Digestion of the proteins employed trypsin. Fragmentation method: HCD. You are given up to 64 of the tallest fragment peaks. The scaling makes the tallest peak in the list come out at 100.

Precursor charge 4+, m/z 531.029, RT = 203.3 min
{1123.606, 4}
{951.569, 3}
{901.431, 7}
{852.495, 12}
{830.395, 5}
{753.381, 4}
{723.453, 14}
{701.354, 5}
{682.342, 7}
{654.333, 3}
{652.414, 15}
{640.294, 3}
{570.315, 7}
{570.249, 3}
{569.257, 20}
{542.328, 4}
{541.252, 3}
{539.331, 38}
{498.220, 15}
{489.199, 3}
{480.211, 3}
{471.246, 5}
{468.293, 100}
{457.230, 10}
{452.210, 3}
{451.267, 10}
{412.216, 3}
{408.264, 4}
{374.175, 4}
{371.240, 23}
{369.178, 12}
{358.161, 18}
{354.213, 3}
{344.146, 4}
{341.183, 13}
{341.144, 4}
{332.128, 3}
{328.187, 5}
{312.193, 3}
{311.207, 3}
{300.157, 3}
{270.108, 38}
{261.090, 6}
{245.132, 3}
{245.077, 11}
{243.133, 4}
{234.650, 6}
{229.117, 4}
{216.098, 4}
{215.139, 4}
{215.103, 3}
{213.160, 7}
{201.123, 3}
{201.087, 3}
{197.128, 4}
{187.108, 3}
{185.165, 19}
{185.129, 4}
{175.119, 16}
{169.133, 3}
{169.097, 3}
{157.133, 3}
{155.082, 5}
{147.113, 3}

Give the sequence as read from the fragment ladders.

Precursor m/z 531.029 at 4+ works out to 2120.087 Da neutral mass.

Take water plus a proton (19.018) as the start and read the y series from the C-terminus:
y1 175.119: +156.101 = R
y3 371.240: +196.121 = a gap that fits P + V (order open)
y4 468.293: +97.053 = P
y5 539.331: +71.038 = A
y6 652.414: +113.083 = L/I
y7 723.453: +71.039 = A
y8 852.495: +129.042 = E
y9 951.569: +99.074 = V
y11 1123.606: +172.037 = a gap that fits D + G (order open)
What is left from the last y ion to MH+: 997.49 = a gap, left open

Stepping through the b ions from the N-terminus, beginning from a proton (1.007):
b2 213.160: +212.153 = a gap that fits L/I + V (order open)
b3 328.187: +115.027 = D
b4 457.230: +129.043 = E
b5 570.315: +113.085 = L/I
b6 701.354: +131.039 = M
b7 830.395: +129.041 = E
b8 901.431: +71.036 = A

Across the two ladders, b 901.431 to the complement of y 1123.606: 97.06 = P

Putting the steps together: [212.153 Da]DELMEAP[172.037 Da]VEALAP[196.121 Da]R. This is not a full sequence. Mass does not tell L from I, so L stands for either.

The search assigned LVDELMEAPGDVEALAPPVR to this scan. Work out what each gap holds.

- LV: calculated 212.152, observed 212.153
- GD: calculated 172.048, observed 172.037
- PV: calculated 196.121, observed 196.121
Calculated mass 2120.082 Da; observed 2120.087 Da.

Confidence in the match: 0.99
Peaks accounted for: 155.082 is internal-PG; 157.133 is internal-AL-CO; 169.097 is internal-AP; 169.133 is internal-PV-CO; 175.119 is y1; 185.129 is internal-AL; 185.165 is a2; 187.108 is internal-VD-CO; 197.128 is internal-PV; 201.087 is internal-EA; 201.123 is internal-VE-CO; 213.160 is b2; 215.103 is internal-VD; 215.139 is internal-EL-CO; 229.117 is internal-VE; 234.650 is y4^2; 243.133 is internal-EL; 245.077 is internal-DE; 245.132 is internal-LM; 261.090 is internal-ME; 270.108 is internal-PGD; 300.157 is internal-VEA; 328.187 is b3; 332.128 is internal-MEA; 341.144 is internal-APGD; 344.146 is internal-VDE; 354.213 is y3-NH3; 358.161 is internal-DEL; 369.178 is internal-PGDV; 371.240 is y3; 374.175 is internal-ELM; 451.267 is y4-NH3; 457.230 is b4; 468.293 is y4; 489.199 is internal-DELM; 498.220 is internal-PGDVE; 539.331 is y5; 569.257 is internal-PGDVEA; 570.315 is b5; 652.414 is y6; 701.354 is b6; 723.453 is y7; 830.395 is b7; 852.495 is y8; 901.431 is b8; 951.569 is y9; 1123.606 is y11